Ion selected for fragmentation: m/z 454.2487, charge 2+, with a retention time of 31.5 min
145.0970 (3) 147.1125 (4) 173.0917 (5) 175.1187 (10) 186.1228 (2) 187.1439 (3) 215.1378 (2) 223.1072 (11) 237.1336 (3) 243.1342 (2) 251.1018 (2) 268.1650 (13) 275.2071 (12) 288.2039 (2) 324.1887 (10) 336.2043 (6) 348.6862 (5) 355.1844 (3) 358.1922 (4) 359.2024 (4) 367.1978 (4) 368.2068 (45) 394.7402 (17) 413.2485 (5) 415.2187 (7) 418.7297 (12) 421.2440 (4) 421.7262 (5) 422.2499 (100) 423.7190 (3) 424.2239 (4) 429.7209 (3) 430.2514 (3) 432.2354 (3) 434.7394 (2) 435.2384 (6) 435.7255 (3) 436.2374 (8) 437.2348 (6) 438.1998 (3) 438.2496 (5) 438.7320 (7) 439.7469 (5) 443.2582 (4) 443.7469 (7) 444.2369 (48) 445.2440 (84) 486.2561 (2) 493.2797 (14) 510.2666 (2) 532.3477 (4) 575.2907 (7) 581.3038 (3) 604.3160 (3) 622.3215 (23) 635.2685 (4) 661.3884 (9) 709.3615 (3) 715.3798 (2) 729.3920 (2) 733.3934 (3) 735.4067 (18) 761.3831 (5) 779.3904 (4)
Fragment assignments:
147.1125: y1+
275.2071: y2+
493.2797: y4+
622.3215: y5+
735.4067: y6+
368.2068: y6++
418.7297: y7++
173.0917: b2+
415.2187: b4+
486.2561: b5+
761.3831: b7+
604.3160: y5-H2O+
359.2024: y6-H2O++
268.1650: b3-H2O+
145.0970: a2+
733.3934: a7+
422.2499: p-CH4SO++
445.2440: p-H2O++
187.1439: int(TI-CO)
215.1378: int(TI)
243.1342: int(IE)
Peptide call: ATIEAM[Oxidation]KK
Confidence in the match: almost certain, 99%
PTMs: oxidation on M6 | Share of listed intensity explained: 58% | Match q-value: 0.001 | Measured neutral mass: 906.483 Da | Order not shown by the fragments: none

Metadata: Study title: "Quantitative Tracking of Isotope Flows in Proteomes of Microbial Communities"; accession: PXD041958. Recorded for this sample: organism: acid mine drainage microbial community; material: biofilm; time: time point 0; setting: laboratory bioreactor, 40 °C, aerobic. Digestion enzyme: trypsin. Mass spectrometer: LTQ Orbitrap Velos. Fragmentation method: CID.